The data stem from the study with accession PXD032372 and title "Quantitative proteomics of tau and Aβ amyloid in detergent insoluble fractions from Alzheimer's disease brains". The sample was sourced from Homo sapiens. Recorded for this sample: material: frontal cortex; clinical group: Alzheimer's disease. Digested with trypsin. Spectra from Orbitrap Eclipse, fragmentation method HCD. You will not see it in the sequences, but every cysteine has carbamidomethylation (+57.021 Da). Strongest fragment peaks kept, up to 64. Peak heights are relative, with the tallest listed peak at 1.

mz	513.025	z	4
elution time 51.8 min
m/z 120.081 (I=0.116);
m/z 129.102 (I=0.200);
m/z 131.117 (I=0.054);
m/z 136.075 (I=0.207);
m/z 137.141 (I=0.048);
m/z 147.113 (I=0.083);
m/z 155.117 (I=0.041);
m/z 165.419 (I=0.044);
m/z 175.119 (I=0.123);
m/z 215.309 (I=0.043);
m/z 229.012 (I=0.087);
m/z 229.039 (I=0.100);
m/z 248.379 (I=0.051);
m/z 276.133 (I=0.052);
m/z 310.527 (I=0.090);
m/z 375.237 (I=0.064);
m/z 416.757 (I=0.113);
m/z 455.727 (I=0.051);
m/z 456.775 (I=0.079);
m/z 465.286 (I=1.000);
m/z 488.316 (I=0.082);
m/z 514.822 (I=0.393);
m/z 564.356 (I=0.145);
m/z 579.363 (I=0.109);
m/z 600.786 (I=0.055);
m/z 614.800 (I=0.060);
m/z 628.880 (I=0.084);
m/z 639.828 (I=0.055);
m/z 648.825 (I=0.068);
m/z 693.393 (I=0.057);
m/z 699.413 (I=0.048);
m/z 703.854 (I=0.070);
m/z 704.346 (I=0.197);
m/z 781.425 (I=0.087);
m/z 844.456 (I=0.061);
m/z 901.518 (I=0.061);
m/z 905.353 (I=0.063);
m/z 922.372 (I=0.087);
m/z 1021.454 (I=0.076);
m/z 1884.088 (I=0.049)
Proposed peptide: YKNEEEEVVPPRPPLPR
Assignment confidence: 98%
PTMs: none
Molecular formula: C92H145N25O28
What each peak is: 465.286 = y8(2+) | 514.822 = y9(2+) | 136.075 = immonium Y | 564.356 = y10(2+) | 175.119 = y1 | 416.757 = y7(2+) | 579.363 = y5 | 310.527 = y8(3+) | 922.372 = b7 | 628.880 = y11(2+) | 456.775 = y8-NH3(2+) | 1021.454 = b8 | 905.353 = b7-NH3 | 693.393 = y12(2+) | 600.786 = b10-NH3(2+)